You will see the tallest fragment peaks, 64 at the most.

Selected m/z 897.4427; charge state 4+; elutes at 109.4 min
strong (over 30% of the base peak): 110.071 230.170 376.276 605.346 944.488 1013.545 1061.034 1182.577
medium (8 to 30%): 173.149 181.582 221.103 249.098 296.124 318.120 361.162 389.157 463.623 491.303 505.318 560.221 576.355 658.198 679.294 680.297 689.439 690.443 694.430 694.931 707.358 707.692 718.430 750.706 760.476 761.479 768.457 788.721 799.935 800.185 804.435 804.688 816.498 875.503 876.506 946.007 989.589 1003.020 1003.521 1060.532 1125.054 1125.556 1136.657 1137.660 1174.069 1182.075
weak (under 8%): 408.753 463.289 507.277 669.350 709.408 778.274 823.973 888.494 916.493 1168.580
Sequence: (+229.16)-K(+229.16)NDK(+229.16)VDEEEDDDENIPS(+79.97)ELNDK(+229.16) [firm]
Formula: C136[13C]16H245N32[15N]4O60P | Precursor error: +1.0 ppm | Backbone bonds with an ion: 10 of 21 | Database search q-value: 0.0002 | Source protein: N-alpha-acetyltransferase 15, NatA auxiliary subunit, putative (PF3D7_1244100, Q8I4Y9) | Residues: 672-693 | Taxon: Plasmodium falciparum
Assignments: 230.170 (tag ion), 376.276 (y1), 408.753 (b3^2), 463.289 (b6^3), 463.623 (b6^3 M+1), 491.303 (y2), 507.277 (y7-H3PO4^2), 605.346 (y3), 694.430 (b6^2), 694.931 (b6^2 M+1), 707.358 (b12^3), 707.692 (b12^3 M+1), 718.430 (y4), 816.498 (b3), 916.493 (y6-H3PO4), 1003.020 (b11^2), 1003.521 (b11^2 M+1), 1013.545 (y7-H3PO4), 1060.532 (b12^2), 1125.054 (b13^2), 1125.556 (b13^2 M+1), 1182.075 (b14^2), 1182.577 (b14^2 M+1)

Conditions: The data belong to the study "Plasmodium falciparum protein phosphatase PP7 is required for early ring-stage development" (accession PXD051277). Species of origin: Plasmodium falciparum 3D7. The sample: strain: 3D7 DiCre PP7-HA:loxP; material: schizonts (saponin-lysed parasite pellet); medium: RPMI 1640 with Albumax II in human erythrocytes; extract: SMOAC phosphopeptide enrichment, basic reversed-phase fractionation; tmt channels: vehicle (DMSO) vs rapamycin-induced PP7 disruption, 5 each; fraction: fraction 4. Peptides were produced with trypsin as the protease. How were the spectra acquired? On Orbitrap Eclipse, using HCD.